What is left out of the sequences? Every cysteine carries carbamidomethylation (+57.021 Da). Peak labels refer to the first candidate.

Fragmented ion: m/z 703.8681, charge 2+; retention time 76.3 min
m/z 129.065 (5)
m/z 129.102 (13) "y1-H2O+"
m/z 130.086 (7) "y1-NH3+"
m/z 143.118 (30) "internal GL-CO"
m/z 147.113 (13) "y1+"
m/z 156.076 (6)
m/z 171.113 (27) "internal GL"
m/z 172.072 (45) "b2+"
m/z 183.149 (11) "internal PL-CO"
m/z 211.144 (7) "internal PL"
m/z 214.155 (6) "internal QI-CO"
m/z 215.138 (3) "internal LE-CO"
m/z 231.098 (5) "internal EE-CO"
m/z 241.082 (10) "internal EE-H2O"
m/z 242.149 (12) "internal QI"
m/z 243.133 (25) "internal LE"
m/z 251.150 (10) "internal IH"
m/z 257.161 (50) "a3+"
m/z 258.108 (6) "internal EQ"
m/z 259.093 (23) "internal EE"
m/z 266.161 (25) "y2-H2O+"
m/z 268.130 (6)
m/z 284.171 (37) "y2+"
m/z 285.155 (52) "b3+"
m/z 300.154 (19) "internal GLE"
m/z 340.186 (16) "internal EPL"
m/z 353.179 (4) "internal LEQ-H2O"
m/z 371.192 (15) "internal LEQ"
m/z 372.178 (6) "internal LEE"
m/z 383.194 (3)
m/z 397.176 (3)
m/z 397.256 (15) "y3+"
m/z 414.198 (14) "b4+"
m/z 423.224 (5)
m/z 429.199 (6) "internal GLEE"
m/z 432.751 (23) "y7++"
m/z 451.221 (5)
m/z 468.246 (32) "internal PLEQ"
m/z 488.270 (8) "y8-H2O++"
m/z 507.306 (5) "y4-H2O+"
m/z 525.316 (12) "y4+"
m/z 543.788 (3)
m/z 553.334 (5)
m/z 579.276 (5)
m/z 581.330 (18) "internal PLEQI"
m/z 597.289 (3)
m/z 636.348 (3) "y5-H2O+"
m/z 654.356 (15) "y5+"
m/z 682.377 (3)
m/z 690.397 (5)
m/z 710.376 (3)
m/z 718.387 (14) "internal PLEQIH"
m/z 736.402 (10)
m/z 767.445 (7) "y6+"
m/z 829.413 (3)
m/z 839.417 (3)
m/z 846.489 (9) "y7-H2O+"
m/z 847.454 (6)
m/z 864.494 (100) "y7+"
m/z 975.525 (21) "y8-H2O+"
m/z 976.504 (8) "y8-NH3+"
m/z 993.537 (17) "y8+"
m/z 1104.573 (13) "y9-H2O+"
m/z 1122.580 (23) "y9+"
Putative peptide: [Carbamyl]-AGLEEPLEQIHK, 0.90
Modifications: carbamylation on the N-terminus; Chemical formula: C61H99N17O21; Share of listed intensity explained: 91%; Bonds covered: 10 of 11; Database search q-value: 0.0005

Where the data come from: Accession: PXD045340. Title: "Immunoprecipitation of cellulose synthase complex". The sample was taken from Arabidopsis thaliana. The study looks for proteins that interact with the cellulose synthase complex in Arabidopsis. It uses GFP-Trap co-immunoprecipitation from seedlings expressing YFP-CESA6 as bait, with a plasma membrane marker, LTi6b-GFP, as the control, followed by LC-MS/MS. Recorded for this sample: material: seedlings; genotype: expressing LTi6b-GFP; treatment: control bait LTi6b-GFP; time: 10 days old; extract: GFP-Trap immunoprecipitation, on-bead trypsin digest. The digesting enzyme was trypsin. The instrument was Q Exactive, and the fragmentation method was HCD.